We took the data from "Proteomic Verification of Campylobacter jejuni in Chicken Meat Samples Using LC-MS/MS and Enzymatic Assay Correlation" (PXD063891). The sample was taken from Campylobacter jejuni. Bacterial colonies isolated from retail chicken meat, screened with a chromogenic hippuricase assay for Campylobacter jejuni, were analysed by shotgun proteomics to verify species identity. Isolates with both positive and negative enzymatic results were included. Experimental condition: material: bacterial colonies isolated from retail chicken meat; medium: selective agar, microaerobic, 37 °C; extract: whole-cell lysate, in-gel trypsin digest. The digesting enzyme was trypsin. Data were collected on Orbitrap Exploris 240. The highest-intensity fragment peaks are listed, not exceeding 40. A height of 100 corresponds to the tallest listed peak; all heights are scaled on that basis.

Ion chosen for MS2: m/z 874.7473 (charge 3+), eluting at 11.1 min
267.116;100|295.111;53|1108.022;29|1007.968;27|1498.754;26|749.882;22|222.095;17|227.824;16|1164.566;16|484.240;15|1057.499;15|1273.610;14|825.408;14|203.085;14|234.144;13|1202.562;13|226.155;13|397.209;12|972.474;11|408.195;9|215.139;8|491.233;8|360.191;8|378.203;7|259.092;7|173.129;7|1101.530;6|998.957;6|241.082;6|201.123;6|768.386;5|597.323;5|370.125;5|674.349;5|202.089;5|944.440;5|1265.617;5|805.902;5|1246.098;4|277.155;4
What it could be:
#1 MYLTVEEEEPKATEFGGNLSYSK (near certain)
Modifications: none
Formula: C116H176N26O41S
Theoretical neutral mass: 2621.2207 Da
Mass error: -0.2 ppm
Explained intensity: 88%
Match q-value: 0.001
Precursor neutral mass: 2621.220 Da
Stretches of unproven order: P10-K11, G17-N18, S22-K23
Annotated peaks:
267.116;100 "a2"|295.111;53 "b2"|1108.022;29 "y20++"|1007.968;27 "y18++"|1498.754;26 "y14"|749.882;22 "y14++"|222.095;17 "none"|227.824;16 "none"|1164.566;16 "y21++"|484.240;15 "y4"|1057.499;15 "y19++"|1273.610;14 "y12"|825.408;14 "y8"|203.085;14 "none"|234.144;13 "y2"|1202.562;13 "y11"|226.155;13 "internal PK"|397.209;12 "y3"|972.474;11 "y9"|408.195;9 "b3"|215.139;8 "internal LT"|491.233;8 "b4-H2O"|360.191;8 "internal YLT-H2O"|378.203;7 "internal YLT"|259.092;7 "internal EE"|173.129;7 "internal TV-CO"|1101.530;6 "y10"|998.957;6 "y18-H2O++"|241.082;6 "internal EE-H2O"|201.123;6 "internal TV"|768.386;5 "y7"|597.323;5 "y5"|370.125;5 "none"|674.349;5 "internal PKATEF"|202.089;5 "none"|944.440;5 "none"|1265.617;5 "none"|805.902;5 "none"|1246.098;4 "y22++"|277.155;4 "internal YL"